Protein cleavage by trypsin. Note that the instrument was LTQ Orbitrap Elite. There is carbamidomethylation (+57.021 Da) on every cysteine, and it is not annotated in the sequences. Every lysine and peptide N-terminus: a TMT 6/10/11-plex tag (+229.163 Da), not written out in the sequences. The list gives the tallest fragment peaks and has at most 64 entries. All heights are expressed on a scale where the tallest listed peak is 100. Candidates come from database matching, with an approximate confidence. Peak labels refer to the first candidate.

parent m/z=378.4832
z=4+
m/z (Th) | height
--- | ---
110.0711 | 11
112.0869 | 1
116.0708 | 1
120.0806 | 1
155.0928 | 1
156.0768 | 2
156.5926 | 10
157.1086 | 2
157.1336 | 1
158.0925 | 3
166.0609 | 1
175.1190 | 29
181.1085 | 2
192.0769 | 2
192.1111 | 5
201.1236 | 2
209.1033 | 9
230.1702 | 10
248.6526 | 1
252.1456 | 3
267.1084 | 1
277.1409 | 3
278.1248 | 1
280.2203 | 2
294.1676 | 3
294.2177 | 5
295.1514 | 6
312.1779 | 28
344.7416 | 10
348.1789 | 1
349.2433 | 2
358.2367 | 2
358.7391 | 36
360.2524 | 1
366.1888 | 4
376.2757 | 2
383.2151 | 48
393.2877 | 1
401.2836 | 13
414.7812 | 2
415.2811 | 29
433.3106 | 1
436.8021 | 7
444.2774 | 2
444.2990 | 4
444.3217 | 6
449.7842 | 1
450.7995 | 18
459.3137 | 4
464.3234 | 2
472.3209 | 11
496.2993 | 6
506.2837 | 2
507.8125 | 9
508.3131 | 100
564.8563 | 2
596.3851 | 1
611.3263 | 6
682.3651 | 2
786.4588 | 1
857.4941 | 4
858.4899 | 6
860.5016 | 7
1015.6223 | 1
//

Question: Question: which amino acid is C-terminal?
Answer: The residue is arginine (R).

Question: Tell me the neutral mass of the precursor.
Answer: Computed: 1509.904 Da. Method: (m/z − 1.00728) × 4.

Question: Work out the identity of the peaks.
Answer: 175.12 -> y1; 312.18 -> y2; 156.59 -> y2^2; 383.22 -> y3; 192.11 -> y3^2; 496.30 -> y4; 248.65 -> y4^2; 611.33 -> y5; 682.37 -> y6; 294.22 -> b1^2; 358.74 -> b2^2; 415.28 -> b3^2; 450.80 -> b4^2; 1015.62 -> b5; 508.31 -> b5^2; 564.86 -> b6^2; 157.11 -> y1-H2O; 158.09 -> y1-NH3; 294.17 -> y2-H2O; 295.15 -> y2-NH3; 366.19 -> y3-NH3; 181.11 -> int(AH-CO); 209.10 -> int(AH); 110.07 -> immonium H; 112.09 -> immonium R-NH3; 230.17 -> whole tag

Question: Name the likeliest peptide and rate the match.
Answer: KELADIAHR
Chance of being right: 0.99

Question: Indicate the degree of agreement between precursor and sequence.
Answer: The calculated m/z is 378.4831, so the error is +0.3 ppm.

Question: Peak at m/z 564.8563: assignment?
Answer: The peak at m/z 564.8563 is assigned to b6^2, which represents the first 6 residues (KELADI), charge 2+.

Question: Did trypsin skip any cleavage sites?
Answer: Missed cleavage count: 1; located after K1.